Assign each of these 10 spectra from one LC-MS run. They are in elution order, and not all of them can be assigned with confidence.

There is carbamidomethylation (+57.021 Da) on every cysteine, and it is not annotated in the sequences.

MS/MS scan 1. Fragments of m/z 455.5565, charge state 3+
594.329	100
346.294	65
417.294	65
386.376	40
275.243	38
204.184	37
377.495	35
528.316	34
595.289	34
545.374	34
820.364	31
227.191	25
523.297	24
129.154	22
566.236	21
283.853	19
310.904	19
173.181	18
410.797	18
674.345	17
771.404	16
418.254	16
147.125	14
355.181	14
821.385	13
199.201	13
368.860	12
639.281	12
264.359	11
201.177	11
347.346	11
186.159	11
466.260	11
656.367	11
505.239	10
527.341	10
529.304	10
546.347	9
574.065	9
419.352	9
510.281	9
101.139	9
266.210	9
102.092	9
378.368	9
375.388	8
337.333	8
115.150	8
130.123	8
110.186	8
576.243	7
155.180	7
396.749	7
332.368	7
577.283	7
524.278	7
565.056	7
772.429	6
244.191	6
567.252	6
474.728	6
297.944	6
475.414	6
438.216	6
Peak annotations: y7 (674.345); y8 +P (771.404); b8 (820.364); b6-H2O (576.243)
Best match: AEQHGAPEQAAAGK
Probability correct: 60%

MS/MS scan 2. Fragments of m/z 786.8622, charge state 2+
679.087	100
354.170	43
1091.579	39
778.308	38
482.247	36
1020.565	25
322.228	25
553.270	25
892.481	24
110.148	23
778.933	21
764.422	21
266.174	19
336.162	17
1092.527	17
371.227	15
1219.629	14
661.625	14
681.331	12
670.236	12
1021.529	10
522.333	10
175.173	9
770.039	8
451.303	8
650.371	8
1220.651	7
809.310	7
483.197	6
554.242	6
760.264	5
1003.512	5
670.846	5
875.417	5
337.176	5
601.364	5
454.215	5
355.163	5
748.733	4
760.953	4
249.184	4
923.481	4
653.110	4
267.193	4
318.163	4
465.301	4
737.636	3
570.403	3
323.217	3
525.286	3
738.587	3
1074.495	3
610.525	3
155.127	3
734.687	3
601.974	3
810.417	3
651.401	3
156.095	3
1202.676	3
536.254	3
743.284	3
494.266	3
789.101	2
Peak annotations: y7-NH3 (875.417); y9-NH3 (1074.495)
Best match: SEHQAQQNQAEFR
Probability correct: 60%

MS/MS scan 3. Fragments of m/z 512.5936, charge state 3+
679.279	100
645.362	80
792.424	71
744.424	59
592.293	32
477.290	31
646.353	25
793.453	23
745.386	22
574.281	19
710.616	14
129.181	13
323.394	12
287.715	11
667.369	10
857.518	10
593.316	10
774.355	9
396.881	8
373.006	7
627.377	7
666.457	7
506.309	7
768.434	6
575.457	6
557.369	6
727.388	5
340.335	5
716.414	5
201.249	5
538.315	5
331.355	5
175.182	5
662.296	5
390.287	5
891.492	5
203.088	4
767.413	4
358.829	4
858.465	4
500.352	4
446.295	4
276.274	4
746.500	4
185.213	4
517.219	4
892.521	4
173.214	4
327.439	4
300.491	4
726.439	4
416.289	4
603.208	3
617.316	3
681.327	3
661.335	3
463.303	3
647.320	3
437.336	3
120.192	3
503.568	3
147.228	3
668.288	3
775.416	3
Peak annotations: b5 (574.281); b13²⁺ (681.327)
Best match: KTSEQAVLSDSNTR
Probability correct: 60%

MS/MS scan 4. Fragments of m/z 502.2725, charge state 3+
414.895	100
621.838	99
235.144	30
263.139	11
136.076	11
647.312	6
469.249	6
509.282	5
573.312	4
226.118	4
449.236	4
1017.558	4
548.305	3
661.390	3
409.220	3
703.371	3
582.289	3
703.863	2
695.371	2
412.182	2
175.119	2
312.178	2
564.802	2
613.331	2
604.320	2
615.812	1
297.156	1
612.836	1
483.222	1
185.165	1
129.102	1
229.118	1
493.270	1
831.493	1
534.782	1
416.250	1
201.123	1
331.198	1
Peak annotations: y1 +R (175.119); y2 +H (312.178); y3 +H (449.236); y4 +V (548.305); y5 +I (661.390); y5²⁺ (331.198); y7 +AV (831.493); y7²⁺ (416.250); y9 +AD (1017.558); y9²⁺ (509.282); y10²⁺ +Q (573.312); y11²⁺ +P (621.838); y11³⁺ (414.895); y12²⁺ +Y (703.371); y12³⁺ (469.249); b2 +VY (263.139); y10-NH3²⁺ (564.802); y11-H2O²⁺ (612.836); y11-NH3²⁺ (613.331); a2 (235.144); int. PQ (226.118); int. PQA (297.156); int. PQAD (412.182); int. PQADA (483.222); int. PQADAV (582.289); Y immonium (136.076)
Best match: VYPQADAVIVHHR
Probability correct: 99%
Share of listed intensity explained: 93% | Bonds covered: 10 of 12

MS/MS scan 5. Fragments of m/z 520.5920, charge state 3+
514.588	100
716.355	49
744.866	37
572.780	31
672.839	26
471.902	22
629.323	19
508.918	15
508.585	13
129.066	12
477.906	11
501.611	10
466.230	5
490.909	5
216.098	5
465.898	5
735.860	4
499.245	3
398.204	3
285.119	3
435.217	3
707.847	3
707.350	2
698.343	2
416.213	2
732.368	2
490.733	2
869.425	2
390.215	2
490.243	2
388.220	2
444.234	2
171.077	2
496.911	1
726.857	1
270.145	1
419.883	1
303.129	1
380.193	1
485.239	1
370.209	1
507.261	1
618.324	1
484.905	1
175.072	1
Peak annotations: y3 +GWK (390.215); y5 +VE (618.324); y6 +N (732.368); y7 +H (869.425); y7²⁺ (435.217); y8²⁺ +Q (499.245); y9²⁺ +F (572.780); y10²⁺ +I (629.323); y11²⁺ +S (672.839); y12²⁺ +S (716.355); y12³⁺ (477.906); y13²⁺ +G (744.866); y13³⁺ (496.911); b2 +AG (129.066); b3 +S (216.098); b4 +S (303.129); b5 +I (416.213); y8-H2O²⁺ (490.243); y8-NH3²⁺ (490.733); y12-H2O²⁺ (707.350); y12-NH3²⁺ (707.847); y13-H2O²⁺ (735.860); b4-H2O (285.119); b5-H2O (398.204); a5 (388.220); precursor-H2O³⁺ (514.588); int. SS (175.072)
Best match: AGSSIFQHNVEGWK
Probability correct: 99%
Share of listed intensity explained: 78% | Bonds covered: 10 of 13

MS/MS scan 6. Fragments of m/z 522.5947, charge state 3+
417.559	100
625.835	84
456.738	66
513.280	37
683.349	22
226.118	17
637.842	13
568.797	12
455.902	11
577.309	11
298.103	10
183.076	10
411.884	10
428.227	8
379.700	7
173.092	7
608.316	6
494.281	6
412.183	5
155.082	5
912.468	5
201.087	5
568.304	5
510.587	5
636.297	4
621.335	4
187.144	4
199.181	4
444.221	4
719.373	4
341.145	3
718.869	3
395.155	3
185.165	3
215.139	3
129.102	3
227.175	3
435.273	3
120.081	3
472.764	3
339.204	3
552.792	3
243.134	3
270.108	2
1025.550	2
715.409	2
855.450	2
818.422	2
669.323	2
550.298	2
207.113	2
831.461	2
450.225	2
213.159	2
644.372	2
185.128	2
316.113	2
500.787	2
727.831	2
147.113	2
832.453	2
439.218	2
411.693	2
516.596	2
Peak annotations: y3 +LFR (435.273); y4 +D (550.298); y5 +A (621.335); y6²⁺ +H (379.700); y7 +P (855.450); y7²⁺ (428.227); y8 +G (912.468); y8²⁺ (456.738); y9 +L (1025.550); y9²⁺ (513.280); y10²⁺ +Q (577.309); y11²⁺ +P (625.835); y11³⁺ (417.559); y12²⁺ +D (683.349); y12³⁺ (455.902); y13²⁺ +A (718.869); b2 +EA (201.087); b3 +D (316.113); y10-H2O²⁺ (568.304); y10-NH3²⁺ (568.797); b2-H2O (183.076); b3-H2O (298.103); b4-H2O (395.155); b6-H2O (636.297); a2 (173.092); precursor-H2O³⁺ (516.596); int. GP (155.082); int. PQ (226.118); int. PQL (339.204); int. DPQ (341.145); int. ADPQ (412.183); F immonium (120.081); y13²⁺+i (719.373)
Best match: EADPQLGPHADLFR
Probability correct: 99%
Share of listed intensity explained: 82% | Bonds covered: 11 of 13

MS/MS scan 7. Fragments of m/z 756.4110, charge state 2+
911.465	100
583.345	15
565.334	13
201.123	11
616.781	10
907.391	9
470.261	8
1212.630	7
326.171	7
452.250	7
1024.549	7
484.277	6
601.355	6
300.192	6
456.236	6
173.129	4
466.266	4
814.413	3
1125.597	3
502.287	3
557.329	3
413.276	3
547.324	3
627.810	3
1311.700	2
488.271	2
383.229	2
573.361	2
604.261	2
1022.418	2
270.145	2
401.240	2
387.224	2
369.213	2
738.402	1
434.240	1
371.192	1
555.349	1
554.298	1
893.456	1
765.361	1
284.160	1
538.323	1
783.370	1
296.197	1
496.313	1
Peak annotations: y5 (557.329); y7 +PC (814.413); y8 +P (911.465); y8²⁺ (456.236); y9 +L (1024.549); y10 +T (1125.597); y11 +S (1212.630); y12 +V (1311.700); b2 +TV (201.123); b3 +V (300.192); b4 +S (387.224); b5 +T (488.271); b6 +L (601.355); y8-H2O (893.456); y10-H2O²⁺ (554.298); b4-H2O (369.213); b5-H2O (470.261); b6-H2O (583.345); a2 (173.129); a6 (573.361); int. VSTL (401.240)
Best match: TVVSTLPPCPALEK
Probability correct: 99%
Share of listed intensity explained: 69% | Bonds covered: 7 of 13

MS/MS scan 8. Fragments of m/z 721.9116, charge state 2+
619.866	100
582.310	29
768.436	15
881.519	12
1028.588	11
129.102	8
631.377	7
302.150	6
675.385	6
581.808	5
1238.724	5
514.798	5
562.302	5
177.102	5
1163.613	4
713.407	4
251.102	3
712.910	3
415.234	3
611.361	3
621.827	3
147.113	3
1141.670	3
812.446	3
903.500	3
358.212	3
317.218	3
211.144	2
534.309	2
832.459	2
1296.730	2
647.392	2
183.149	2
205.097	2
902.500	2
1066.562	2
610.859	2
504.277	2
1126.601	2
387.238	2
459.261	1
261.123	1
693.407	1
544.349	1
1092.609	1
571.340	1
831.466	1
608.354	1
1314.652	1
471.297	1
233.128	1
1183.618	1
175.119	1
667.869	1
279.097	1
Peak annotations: y1 +K (147.113); y3 +GL (317.218); y5 +NL (544.349); y6 +S (631.377); y7 +H (768.436); y8 +L (881.519); y9 +F (1028.588); y9²⁺ (514.798); y10 +L (1141.670); y10²⁺ (571.340); y11 +P (1238.724); y11²⁺ (619.866); y12²⁺ +F (693.407); b2 +GF (205.097); b3 +P (302.150); b4 +L (415.234); b5 +F (562.302); b6 +L (675.385); b7 +H (812.446); b10 +SNL (1126.601); b11 +G (1183.618); y1-H2O (129.102); y11-H2O²⁺ (610.859); a2 (177.102); a4 (387.238); a5 (534.309); a6 (647.392); precursor-H2O²⁺ (712.910); int. PL-CO (183.149); int. PL (211.144); int. FPL (358.212); int. PLFL (471.297); int. PLFLH (608.354); precursor-H2O²⁺+i (713.407)
Best match: GFPLFLHSNLGLK
Probability correct: 99%
Share of listed intensity explained: 77% | Bonds covered: 11 of 12

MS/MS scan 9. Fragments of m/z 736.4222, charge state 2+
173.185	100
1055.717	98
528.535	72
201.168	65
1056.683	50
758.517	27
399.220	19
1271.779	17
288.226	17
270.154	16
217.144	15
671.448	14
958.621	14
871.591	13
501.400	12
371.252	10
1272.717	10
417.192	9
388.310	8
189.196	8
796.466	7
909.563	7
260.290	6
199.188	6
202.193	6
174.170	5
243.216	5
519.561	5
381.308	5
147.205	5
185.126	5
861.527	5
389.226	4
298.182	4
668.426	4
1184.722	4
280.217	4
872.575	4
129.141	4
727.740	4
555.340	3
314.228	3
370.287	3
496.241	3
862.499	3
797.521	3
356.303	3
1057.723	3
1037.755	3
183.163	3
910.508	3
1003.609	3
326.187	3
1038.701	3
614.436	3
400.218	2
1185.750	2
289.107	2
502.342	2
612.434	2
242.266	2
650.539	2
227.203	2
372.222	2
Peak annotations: y5 (614.436); y6 +G (671.448); b4 (417.192); b5-H2O (496.241)
Best match: TVSEPSLSGLLQIK
Probability correct: 60%

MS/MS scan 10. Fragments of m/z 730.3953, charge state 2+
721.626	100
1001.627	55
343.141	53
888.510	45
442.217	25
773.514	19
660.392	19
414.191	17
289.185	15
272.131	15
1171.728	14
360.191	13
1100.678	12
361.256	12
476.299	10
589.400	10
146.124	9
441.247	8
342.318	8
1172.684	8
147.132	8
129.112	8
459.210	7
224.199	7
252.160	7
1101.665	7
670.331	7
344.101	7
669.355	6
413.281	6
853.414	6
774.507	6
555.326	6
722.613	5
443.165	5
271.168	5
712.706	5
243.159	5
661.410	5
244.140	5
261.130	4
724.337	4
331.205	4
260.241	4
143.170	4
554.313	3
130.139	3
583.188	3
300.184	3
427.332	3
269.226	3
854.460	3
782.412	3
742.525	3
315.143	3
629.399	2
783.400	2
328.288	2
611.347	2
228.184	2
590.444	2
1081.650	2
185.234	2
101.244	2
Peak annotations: y6 (660.392); y8 +DL (888.510); b4 (459.210); b8-H2O (853.414)
Best match: QCAVLDLALDTIK
Probability correct: 90%
Share of listed intensity explained: 12% | Bonds covered: 3 of 12

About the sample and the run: Sample conditions: run type: standard. How were the ions fragmented? By HCD. Source: synthetic peptides.